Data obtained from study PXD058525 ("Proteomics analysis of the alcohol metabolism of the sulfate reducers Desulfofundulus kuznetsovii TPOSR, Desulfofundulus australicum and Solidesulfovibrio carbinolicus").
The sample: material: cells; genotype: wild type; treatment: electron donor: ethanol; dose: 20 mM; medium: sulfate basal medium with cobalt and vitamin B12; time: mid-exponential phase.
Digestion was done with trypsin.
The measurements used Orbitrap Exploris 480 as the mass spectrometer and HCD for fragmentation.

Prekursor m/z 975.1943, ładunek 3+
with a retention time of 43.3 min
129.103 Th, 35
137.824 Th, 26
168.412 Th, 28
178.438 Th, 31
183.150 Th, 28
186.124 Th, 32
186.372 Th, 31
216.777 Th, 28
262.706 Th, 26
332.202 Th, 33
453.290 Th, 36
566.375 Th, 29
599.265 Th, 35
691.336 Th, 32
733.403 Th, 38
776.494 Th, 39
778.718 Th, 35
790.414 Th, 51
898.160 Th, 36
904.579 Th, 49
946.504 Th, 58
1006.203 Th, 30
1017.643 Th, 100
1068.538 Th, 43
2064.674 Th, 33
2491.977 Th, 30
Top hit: LGAKPVPLQLPIGSEDNFTGVVDMIQGK
Match confidence: strong
Formula: C131H215N33O40S | Calculated mass: 2922.5525 Da | Precursor mass error: +2.9 ppm | Matched intensity: 47% | Bonds covered: 7 of 27 | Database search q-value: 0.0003 | Observed mass: 2922.561 Da
Explained peaks:
129.10  y1-H2O
186.12  y2-H2O
566.38  b6
599.27  internal PIGSED
691.34  y6
776.49  b8
790.41  y7
904.58  b9
946.50  y9
1017.64  b10